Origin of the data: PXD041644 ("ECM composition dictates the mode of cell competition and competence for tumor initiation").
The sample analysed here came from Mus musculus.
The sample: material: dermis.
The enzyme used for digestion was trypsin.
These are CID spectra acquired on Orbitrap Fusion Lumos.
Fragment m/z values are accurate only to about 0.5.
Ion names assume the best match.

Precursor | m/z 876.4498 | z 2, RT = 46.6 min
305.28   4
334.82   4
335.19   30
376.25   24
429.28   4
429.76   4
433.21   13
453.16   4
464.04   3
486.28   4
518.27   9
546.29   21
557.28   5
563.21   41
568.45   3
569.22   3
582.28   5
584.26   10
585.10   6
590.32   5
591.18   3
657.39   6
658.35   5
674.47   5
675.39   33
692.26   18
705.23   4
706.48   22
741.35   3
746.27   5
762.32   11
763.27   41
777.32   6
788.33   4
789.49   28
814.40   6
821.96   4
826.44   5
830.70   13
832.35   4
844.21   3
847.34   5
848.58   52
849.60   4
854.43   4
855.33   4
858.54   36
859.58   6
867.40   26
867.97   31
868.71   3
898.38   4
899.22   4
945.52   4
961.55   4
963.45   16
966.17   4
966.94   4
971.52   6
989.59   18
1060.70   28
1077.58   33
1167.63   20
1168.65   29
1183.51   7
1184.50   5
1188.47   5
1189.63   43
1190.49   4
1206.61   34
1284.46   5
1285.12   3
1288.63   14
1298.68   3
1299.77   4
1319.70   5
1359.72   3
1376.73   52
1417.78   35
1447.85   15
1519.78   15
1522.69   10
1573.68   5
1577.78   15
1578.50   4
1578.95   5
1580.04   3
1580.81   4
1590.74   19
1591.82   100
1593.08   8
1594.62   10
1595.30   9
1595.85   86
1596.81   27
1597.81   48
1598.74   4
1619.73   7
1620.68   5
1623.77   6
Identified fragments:
1376.73  y12
1189.63  b9
763.27  y6
563.21  y4
858.54  b6-H2O
1417.78  b11
1206.61  y10
1077.58  y9
675.39  b4
335.19  y2
1060.70  b8
789.49  b5
867.40  precursor-H2O++
376.25  b1
546.29  y4-NH3 or b3
692.26  y5
989.59  b7
963.45  y8
1577.78  b12
1288.63  b10
433.21  b2
518.27  a3
971.52  b7-H2O
657.39  b4-H2O
859.58  b6-H2O 13C
746.27  y6-NH3
1188.47  y10-H2O
1319.70  y11
1190.49  b9 13C
945.52  y8-H2O
961.55  a7
1359.72  y12-NH3
Proposed sequence: [TMTpro]-AGLENSLAEVEC[Carbamidomethyl]R
Confidence: 99%
Other possibilities: -
Elemental formula: C66[13C]7H123N19[15N]2O26S | Calculated monoisotopic mass: 1750.8844 Da | Precursor mass error: +0.3 ppm | Intensity explained: 47% | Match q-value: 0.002 | Protein's organism: Mus musculus | Observed mass: 1750.885 Da | Order not fixed by the main ion series: S6-L7